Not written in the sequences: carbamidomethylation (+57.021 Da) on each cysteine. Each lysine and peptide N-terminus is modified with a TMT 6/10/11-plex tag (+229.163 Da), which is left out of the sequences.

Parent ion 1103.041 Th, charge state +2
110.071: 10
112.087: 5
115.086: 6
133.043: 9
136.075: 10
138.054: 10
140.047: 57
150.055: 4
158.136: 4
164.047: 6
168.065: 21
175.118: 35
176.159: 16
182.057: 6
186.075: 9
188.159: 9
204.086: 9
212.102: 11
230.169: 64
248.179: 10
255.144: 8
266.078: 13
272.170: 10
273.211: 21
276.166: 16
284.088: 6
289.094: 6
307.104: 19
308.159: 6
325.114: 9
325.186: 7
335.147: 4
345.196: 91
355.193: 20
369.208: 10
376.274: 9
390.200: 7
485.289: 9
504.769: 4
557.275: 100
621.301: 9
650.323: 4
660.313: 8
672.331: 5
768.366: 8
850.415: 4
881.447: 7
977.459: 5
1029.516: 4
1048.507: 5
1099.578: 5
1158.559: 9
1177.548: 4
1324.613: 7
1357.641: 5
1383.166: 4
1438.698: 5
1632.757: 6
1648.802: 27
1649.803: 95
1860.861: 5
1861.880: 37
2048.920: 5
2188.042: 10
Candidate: DPDPNLFEAQAQQYSPR
Estimated confidence: 99%
Share of listed intensity explained: 43% | Bond coverage: 10 of 16 | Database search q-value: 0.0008 | Protein: Uncharacterized protein (NEMVEDRAFT_v1g232854, A7S833) | Species: Nematostella vectensis | Order not shown by the fragments: P2-D3, P4-N5, Q10-Q12, Q13-S15
Fragment ions: {"R-NH3 immonium": 112.09, "Y immonium": 136.08, "y1": 175.12, "whole tag": 230.17, "y2-NH3": 255.14, "y2": 272.17, "int. PNL": 325.19, "b1": 345.20, "int. LFE": 390.20, "b3": 557.28, "y5": 650.32, "int. PNLFEA": 672.33, "b5": 768.37, "b6": 881.45, "y8": 977.46, "y9": 1048.51, "y10": 1177.55, "y11": 1324.61, "y14": 1648.80, "y16": 1860.86}

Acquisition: Taxon: Nematostella vectensis. Enzymatic digestion was performed using trypsin. Acquisition instrument: Q Exactive.